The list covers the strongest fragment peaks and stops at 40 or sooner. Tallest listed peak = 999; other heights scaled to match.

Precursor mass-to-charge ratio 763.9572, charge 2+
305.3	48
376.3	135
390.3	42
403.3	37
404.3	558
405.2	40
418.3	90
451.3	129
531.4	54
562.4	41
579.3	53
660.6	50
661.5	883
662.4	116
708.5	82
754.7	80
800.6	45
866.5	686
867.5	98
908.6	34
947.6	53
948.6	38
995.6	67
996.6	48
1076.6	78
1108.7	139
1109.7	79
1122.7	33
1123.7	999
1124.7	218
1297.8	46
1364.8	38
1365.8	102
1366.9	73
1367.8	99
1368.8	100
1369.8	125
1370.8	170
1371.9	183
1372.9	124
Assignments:
- y1 +K[TMTpro], 451.3
- y3 +PL, 661.5
- y7, 1123.7
- y7 2+, 562.4
- b1 +[TMTpro]-V, 404.3
- b5, 866.5
- b7 +PL, 1076.6
- a1, 376.3
- precursor-H2O 2+, 754.7
- b1 M+1, 405.2
- y3 M+1, 662.4
- b5 M+1, 867.5
- y7 M+1, 1124.7
Proposed peptide: [TMTpro]-VPSYDPLK[TMTpro]
ID confidence: 0.85
Chemical formula: C59[13C]14H117N11[15N]4O19; Calculated mass: 1525.9001 Da; Precursor error: -0.2 ppm; Bond coverage: 3 of 7; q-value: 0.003; Measured neutral mass: 1525.900 Da; Order taken from the database: P2-D5, P6-L7

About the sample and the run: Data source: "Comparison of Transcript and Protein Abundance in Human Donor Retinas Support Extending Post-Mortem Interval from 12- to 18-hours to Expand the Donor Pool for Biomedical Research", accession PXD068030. Taxonomy: Homo sapiens. Enzyme: trypsin. These are CID spectra acquired on Orbitrap Eclipse. The fragment scans are low resolution (about ±0.5 m/z).